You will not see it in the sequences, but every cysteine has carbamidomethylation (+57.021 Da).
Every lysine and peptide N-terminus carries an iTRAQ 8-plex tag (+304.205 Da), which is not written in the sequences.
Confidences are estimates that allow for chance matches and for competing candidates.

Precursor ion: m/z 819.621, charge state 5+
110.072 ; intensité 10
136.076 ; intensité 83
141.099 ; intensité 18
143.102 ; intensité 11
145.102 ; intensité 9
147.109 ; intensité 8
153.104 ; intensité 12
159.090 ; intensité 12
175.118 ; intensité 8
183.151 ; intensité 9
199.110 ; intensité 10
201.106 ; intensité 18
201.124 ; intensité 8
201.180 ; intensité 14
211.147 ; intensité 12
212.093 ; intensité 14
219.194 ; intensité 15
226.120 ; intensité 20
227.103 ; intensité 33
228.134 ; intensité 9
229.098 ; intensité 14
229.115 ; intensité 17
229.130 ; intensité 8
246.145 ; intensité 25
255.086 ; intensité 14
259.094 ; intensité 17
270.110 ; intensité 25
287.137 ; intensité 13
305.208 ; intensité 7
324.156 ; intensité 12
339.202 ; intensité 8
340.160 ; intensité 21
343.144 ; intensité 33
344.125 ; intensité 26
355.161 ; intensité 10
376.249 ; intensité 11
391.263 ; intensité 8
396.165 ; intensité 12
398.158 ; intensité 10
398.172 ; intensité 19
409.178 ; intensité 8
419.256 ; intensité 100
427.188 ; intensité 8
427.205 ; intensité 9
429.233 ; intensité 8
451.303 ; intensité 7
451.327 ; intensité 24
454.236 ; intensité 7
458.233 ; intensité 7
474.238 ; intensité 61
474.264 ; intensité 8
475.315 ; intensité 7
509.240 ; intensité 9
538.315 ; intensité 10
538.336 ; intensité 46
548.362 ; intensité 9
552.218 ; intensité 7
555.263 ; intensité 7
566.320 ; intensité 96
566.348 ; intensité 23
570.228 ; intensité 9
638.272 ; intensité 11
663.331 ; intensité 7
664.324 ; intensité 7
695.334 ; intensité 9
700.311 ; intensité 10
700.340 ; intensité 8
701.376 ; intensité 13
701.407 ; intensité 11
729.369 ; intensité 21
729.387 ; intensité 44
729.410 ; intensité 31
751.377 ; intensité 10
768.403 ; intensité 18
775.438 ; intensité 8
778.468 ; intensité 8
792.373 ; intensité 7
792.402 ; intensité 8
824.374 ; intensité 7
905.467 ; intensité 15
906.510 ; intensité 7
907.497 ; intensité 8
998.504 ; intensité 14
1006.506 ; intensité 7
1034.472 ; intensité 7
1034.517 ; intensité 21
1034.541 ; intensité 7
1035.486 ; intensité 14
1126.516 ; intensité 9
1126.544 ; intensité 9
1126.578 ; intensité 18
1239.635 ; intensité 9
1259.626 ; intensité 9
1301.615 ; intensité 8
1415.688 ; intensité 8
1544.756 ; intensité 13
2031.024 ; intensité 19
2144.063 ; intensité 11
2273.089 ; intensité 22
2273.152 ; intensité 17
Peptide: NFYPGDQLPLWHEELEPQNSLLDILGAPEPMNI [high]
Monoisotopic mass: 4093.0450 Da; Bond coverage: 12 of 32; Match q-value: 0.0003; Protein match: Proteasome subunit beta (Ahy_A10g048019, A0A445B427); Location: 219-251; Order not fixed by the main ion series: P4-D6, P9-E14, P17-A27, P28-E29, P30-M31, N32-I33
Explained peaks: 110.072 -> immonium H, 136.076 -> immonium Y, 159.090 -> immonium W, 226.120 -> internal-GAP, 228.134 -> y2-H2O+, 229.115 -> y2-NH3+, 246.145 -> y2+, 270.110 -> internal-PGD, 324.156 -> internal-PEP, 339.202 -> internal-QLP, 340.160 -> internal-PQN, 343.144 -> internal-PMN, 355.161 -> internal-EPQ, 391.263 -> a1+, 419.256 -> b1+, 429.233 -> internal-SLLD, 474.238 -> y4+, 538.336 -> a2+, 566.320 -> b2+, 700.340 -> y6+, 729.387 -> b3+, 792.373 -> internal-PLWHEE, 998.504 -> b6+, 1126.544 -> b7+, 1239.635 -> b8+, 2031.024 -> b14+, 2144.063 -> b15+, 2273.089 -> b16+

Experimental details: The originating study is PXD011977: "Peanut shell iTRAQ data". Species of origin: Arachis hypogaea. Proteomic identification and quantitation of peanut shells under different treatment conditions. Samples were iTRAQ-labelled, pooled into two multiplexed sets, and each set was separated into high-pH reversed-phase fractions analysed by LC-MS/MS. Recorded for this sample: run type: fraction series; material: shell; extract: high-pH reversed-phase peptide fraction; itraq channels: mixed treatment conditions. Proteins were cut into peptides with trypsin. What were the spectra measured on? TripleTOF 5600.